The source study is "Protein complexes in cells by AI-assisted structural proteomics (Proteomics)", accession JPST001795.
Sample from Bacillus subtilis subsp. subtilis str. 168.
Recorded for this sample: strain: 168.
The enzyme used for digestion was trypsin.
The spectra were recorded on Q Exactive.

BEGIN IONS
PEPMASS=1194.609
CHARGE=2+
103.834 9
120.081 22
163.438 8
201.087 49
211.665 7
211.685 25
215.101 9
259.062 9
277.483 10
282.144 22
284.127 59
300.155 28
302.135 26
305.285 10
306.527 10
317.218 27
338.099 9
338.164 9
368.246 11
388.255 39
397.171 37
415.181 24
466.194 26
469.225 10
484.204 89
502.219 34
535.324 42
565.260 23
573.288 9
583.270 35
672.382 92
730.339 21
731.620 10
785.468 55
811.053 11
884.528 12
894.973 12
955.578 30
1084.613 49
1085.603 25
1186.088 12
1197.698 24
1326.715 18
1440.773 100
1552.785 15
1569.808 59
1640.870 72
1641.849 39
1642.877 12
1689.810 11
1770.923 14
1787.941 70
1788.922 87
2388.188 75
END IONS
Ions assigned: 317.218: y3 +GLK, 388.255: y4 +A, 535.324: y5 +F, 672.382: y6 +H, 785.468: y7 +I, 884.528: y8 +V, 955.578: y9 +A, 1084.613: y10 +E, 1197.698: y11 +I, 1440.773: y13 +NE, 1569.808: y14 +E, 1640.870: y15 +A, 1787.941: y16 +F, 201.087: b2 +EA, 300.155: b3 +V, 415.181: b4 +D, 502.219: b5 +S, 1552.785: y14-NH3, 1770.923: y16-NH3, 282.144: b3-H2O, 397.171: b4-H2O, 484.204: b5-H2O, 583.270: b6-H2O, 730.339: b7-H2O, 1186.088: p-NH3^2, 215.101: internal VD, 302.135: internal VDS, 120.081: immonium F
Match: EAVDSVFAENEIEAVIHFAGLK
P(correct): 0.99
Modifications: none
Bonds covered: 17 of 21
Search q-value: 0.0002
Taxon: Bacillus subtilis
Neutral mass: 2387.203 Da